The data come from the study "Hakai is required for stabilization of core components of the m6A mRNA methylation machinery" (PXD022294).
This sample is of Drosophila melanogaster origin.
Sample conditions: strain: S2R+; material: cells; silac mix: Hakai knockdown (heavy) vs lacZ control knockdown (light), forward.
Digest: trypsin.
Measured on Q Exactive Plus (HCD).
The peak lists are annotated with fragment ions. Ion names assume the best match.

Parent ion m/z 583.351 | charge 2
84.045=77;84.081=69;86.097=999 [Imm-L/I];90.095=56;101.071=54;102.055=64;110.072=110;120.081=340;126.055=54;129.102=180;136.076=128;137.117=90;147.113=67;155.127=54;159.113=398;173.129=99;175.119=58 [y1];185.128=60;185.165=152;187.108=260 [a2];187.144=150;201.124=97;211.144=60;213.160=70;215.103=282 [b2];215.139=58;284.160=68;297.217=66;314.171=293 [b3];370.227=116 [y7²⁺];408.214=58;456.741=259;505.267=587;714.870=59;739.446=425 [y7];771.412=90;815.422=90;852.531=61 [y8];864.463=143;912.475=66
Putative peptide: DVVLPISVAPR [90%]
Mods: none
Elemental formula: C53H92N14O15
Bonds covered: 4 of 10
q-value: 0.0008
From protein: Protein painting of fourth (Pof, Q9W123)
Organism: Drosophila melanogaster